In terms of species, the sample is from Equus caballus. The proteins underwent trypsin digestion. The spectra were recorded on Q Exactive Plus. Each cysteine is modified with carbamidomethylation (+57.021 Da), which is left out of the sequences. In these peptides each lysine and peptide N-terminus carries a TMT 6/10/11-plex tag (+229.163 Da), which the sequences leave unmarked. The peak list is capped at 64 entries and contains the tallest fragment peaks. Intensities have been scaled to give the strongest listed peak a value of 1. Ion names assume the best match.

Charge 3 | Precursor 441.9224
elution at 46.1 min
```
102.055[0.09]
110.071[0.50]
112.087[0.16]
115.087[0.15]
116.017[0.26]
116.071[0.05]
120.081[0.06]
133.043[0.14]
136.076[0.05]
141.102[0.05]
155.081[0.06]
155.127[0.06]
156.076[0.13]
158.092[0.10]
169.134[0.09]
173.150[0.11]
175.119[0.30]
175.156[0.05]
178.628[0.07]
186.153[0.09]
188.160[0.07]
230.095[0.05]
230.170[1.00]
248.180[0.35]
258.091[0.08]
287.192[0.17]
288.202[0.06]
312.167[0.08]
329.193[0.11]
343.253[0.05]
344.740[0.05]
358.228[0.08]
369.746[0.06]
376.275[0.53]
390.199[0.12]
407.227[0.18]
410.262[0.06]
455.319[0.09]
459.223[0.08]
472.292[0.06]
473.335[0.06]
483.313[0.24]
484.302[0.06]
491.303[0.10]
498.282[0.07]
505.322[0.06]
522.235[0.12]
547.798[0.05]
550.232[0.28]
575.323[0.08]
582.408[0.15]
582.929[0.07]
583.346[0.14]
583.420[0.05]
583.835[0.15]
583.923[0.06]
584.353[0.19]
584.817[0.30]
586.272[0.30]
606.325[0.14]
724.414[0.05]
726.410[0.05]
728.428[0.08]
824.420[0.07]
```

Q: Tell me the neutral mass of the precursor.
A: 1322.745 Da, where the mass equals 3 times (m/z − 1.00728).

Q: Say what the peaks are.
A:
175.12: y1 +R
329.19: y3 +PG
586.27: y5 +PC
287.19: b1 +G
483.31: b3 +PV
369.75: b5 2+ +VR
498.28: b7 2+ +PC
575.32: b9 2+ +PG
158.09: y1-NH3
312.17: y3-NH3
824.42: y7-NH3
455.32: a3
112.09: imm. R-NH3
133.04: imm. C(cam)
230.17: tag ion

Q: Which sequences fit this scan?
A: GPVVRPCPGR, probability 98%

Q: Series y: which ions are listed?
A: y1, y3 and y5.

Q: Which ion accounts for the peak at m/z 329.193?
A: The peak at m/z 329.193 is y3: the last 3 residues (PGR), charge 1+.

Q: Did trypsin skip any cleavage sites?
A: None present.